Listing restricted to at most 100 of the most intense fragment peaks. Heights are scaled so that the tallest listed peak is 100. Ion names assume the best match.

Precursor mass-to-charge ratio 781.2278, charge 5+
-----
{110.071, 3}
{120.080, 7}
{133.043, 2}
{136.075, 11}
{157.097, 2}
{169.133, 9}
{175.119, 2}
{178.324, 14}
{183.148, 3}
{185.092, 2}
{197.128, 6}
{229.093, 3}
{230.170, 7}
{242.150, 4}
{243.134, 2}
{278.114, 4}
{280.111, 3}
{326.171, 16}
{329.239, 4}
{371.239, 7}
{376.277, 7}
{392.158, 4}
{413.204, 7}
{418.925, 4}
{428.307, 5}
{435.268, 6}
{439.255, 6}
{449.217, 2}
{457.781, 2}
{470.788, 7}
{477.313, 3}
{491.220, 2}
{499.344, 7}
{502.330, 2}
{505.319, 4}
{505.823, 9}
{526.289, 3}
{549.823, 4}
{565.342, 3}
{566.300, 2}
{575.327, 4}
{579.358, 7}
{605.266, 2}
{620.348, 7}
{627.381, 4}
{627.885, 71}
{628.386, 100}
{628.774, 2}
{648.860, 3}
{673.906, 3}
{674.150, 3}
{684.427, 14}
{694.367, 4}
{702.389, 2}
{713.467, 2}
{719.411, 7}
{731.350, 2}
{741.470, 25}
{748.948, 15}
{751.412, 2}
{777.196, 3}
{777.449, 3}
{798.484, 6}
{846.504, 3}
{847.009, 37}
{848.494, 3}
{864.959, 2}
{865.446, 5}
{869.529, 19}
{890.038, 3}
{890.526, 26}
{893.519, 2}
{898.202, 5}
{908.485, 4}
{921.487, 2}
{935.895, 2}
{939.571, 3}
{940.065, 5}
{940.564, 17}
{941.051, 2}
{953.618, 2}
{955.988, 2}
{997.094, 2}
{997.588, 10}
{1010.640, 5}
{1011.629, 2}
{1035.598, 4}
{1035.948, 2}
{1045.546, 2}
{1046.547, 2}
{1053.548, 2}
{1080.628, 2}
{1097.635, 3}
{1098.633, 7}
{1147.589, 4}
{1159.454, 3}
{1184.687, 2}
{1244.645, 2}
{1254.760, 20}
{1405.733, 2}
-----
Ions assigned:
y1: 376.277
y4: 953.618
y4++: 477.313
y5: 1010.640
y5++: 505.823
y6++: 579.358
y7: 1254.760
y7++: 627.885
y7+++: 418.925
y8++: 684.427
y9++: 748.948
y10++: 798.484
y11++: 847.009
y12++: 890.526
y13++: 940.065
y15+++: 719.411
b1: 329.239
b2: 428.307
b3: 499.344
b4: 628.386
b5: 741.470
b6: 869.529
b7: 940.564
b8: 997.588
b9: 1098.633
b11: 1405.733
b9-H2O: 1080.628
int(SP-CO): 157.097
int(PV-CO): 169.133
int(SP): 185.092
int(PV): 197.128
int(NN): 229.093
int(LQ): 242.150
int(EL): 243.134
int(NY): 278.114
int(PVE): 326.171
int(NNY): 392.158
int(SPVE): 413.204
int(PVEL): 439.255
imm. F: 120.080
imm. C(cam): 133.043
imm. Y: 136.075
intact tag: 230.170
Suggested sequence: (+229.16)-VVAELQAGTC(+57.02)FINNYNVSPVELPFGGYK(+229.16)K(+229.16) (secure, 99%)
Precursor error: -0.8 ppm
Share of listed intensity explained: 74%
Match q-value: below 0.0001
Source protein: 4-trimethylaminobutyraldehyde dehydrogenase (ALDH9A1, P49189)
Position in protein: 434-462
Species: Homo sapiens
Residues the ladder does not order: C10-F11, I12-N14, Y15-N16, G26-K28

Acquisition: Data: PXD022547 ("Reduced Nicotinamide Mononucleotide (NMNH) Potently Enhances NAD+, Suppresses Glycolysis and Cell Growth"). The specimen is from Homo sapiens. Sample details: material: cultured cells. Proteolytic enzyme: trypsin. Spectra were recorded on Orbitrap Fusion Lumos using HCD fragmentation.